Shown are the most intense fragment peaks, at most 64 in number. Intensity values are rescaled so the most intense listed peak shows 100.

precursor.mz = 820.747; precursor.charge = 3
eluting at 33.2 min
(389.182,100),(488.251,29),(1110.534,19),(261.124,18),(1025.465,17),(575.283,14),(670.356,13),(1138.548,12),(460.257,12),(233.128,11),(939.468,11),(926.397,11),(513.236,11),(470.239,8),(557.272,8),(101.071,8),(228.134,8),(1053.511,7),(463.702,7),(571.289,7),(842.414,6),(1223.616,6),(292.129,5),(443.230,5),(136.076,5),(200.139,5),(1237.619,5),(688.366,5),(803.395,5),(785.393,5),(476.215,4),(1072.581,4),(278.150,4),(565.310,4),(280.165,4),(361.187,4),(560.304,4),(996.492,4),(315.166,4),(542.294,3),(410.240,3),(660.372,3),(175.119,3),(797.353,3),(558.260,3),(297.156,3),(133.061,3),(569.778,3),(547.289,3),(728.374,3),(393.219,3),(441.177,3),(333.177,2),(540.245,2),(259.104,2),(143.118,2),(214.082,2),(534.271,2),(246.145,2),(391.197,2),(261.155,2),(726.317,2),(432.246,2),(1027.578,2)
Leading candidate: [Carbamidomethyl]-SNTQTHAEVLVLGGGPGGYTAAFR
Confidence in the match: more likely than not
Precursor neutral mass: 2459.219 Da
Fragment annotation: imm Q 101.071 | imm Y 136.076 | y1 175.119 | int LGG 228.134 | b2 259.104 | int TAAF 391.197 | b8²⁺ 463.702 | y9²⁺ 470.239 | int PGGYT 476.215 | b9²⁺ 513.236 | y5 565.310 | b10²⁺ 569.778 | b6 726.317 | y6 728.374 | y7 785.393 | b7 797.353 | y8 842.414 | b8 926.397 | y9 939.468 | y10 996.492 | b9 1025.465 | y11 1053.511 | y12 1110.534 | b10 1138.548 | y13 1223.616 | b11 1237.619

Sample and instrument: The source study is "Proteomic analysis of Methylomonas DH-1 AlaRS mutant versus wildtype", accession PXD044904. The sample was sourced from Methylomonas sp. Experimental condition: strain: DH-1; material: cells; medium: nitrate mineral salts medium with 20% methane. Enzymatic digestion was performed using trypsin. Note that the data were acquired on Q Exactive Plus with HCD fragmentation.